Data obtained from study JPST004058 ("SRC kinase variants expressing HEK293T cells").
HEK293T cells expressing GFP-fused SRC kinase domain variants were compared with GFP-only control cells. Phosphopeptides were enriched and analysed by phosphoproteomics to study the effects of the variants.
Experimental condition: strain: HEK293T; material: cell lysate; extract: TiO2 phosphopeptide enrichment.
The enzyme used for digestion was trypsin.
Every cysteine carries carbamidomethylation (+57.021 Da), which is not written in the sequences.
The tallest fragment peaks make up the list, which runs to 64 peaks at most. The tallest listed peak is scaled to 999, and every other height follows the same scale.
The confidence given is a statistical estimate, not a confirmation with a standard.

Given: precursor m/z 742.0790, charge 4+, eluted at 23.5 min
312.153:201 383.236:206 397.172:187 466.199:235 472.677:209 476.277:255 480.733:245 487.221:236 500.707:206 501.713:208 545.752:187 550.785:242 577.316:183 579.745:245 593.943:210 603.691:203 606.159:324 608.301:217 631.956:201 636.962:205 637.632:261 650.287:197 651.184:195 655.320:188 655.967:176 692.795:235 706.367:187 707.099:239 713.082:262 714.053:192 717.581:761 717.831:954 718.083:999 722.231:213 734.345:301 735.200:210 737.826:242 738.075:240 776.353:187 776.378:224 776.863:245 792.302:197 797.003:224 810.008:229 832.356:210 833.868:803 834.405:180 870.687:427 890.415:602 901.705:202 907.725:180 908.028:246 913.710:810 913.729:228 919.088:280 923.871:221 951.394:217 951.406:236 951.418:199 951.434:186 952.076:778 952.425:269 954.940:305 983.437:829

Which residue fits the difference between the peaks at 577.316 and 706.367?
The distance between the peaks is 129.051, which fits the residue mass of glutamate (E), 129.043.

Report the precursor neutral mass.
Taking the proton mass 1.00728 off the m/z and then multiplying by 4 gives 2964.287 Da.

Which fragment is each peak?
476.277 y4; 500.707 b9^2; 577.316 y5; 593.943 y15^3; 608.301 b5; 636.962 y16^3; 650.287 b12^2; 655.967 y17^3; 706.367 y6; 717.581 precursor-98^4; 717.831 precursor-98^4 isotope; 718.083 precursor-98^4 2nd isotope; 734.345 b7-98; 737.826 precursor-17^4; 738.075 precursor-17^4 isotope; 776.353 y13^2; 797.003 b21^3; 832.356 y22^3; 833.868 y14^2; 870.687 y23^3; 890.415 y15^2; 913.710 y24^3; 951.394 b17^2; 951.406 y25^3; 954.940 y16^2; 983.437 y17^2

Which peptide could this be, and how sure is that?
{"ILEDHGS[+79.9663]PAGEIDDEDKDKDETETVK": "high, 99%"}

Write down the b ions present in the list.
b5, b9, b12, b17 and b21.